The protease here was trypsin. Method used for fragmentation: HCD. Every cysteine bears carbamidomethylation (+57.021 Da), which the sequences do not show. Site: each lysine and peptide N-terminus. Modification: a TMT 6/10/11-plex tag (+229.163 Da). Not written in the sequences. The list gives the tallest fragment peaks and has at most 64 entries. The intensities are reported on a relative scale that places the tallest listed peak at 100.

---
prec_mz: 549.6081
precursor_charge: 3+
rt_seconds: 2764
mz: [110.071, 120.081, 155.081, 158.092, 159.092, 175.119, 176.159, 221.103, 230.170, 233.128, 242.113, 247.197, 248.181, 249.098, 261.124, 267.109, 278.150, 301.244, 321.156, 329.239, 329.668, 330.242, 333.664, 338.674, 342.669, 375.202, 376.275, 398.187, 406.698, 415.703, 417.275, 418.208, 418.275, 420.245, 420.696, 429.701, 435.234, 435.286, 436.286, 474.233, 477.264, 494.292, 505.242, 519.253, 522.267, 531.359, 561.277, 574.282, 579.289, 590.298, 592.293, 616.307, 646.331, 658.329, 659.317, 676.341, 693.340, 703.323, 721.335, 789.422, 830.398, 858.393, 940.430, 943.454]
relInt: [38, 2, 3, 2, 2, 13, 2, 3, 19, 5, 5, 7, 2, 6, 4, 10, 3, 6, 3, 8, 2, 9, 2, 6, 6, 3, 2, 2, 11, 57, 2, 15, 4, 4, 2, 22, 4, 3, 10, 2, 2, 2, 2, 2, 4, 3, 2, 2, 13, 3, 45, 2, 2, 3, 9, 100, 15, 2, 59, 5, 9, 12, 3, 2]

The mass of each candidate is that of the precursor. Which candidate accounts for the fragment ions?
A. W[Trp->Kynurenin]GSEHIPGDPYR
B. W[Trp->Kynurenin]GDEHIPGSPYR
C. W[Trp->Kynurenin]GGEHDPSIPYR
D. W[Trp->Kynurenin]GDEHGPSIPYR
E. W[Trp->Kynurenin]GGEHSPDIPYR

(B)

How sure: good, 90%
Marked peaks:
mz,ion
110.071,immonium H
155.081,internal PG
158.092,y1-NH3
159.092,immonium W
175.119,y1
230.170,intact tag
233.128,internal PY-CO
242.113,internal PGS
249.098,internal EH-H2O
261.124,internal PY
267.109,internal EH
321.156,y2-NH3
329.668,y6-H2O 2+
338.674,y6 2+
418.208,y3-NH3
420.245,b1
420.696,b5-H2O 2+
429.701,b5 2+
435.234,y3
477.264,b2
505.242,y4-NH3
522.267,y4
561.277,y5-H2O
574.282,b3-H2O
579.289,y5
592.293,b3
658.329,y6-H2O
659.317,y6-NH3
676.341,y6
693.340,a4
703.323,b4-H2O
721.335,b4
789.422,y7
830.398,a5
858.393,b5